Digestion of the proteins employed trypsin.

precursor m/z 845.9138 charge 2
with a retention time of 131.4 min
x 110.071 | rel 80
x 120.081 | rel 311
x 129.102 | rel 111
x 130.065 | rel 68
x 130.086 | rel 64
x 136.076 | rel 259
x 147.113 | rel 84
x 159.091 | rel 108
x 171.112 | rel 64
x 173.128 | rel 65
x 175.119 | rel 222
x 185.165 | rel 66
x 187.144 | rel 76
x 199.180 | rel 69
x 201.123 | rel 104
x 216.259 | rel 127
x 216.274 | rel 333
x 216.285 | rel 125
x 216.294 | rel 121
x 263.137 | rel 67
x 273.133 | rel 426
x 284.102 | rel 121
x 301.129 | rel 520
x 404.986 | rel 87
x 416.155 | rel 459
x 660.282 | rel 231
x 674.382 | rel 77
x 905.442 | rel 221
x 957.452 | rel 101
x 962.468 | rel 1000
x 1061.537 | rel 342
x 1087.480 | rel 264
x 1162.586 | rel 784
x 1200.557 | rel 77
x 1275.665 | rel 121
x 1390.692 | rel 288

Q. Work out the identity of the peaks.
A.
| m/z | ion |
|---|---|
| 175.119 | y1 +R |
| 905.442 | y7 |
| 962.468 | y8 +G |
| 1061.537 | y9 +V |
| 1162.586 | y10 +T |
| 1275.665 | y11 +I |
| 1390.692 | y12 +D |
| 301.129 | b2 +NW |
| 416.155 | b3 +D |
| 284.102 | b2-17 |
| 273.133 | a2 |
| 173.128 | int. TV-28 |
| 201.123 | int. TV |
| 159.091 | imm(W) |

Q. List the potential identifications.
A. NWDITVGC(+57.02)IQESIR
Confidence: almost certain

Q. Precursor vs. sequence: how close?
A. Calculation gives m/z 845.9145, hence an error of -0.8 ppm.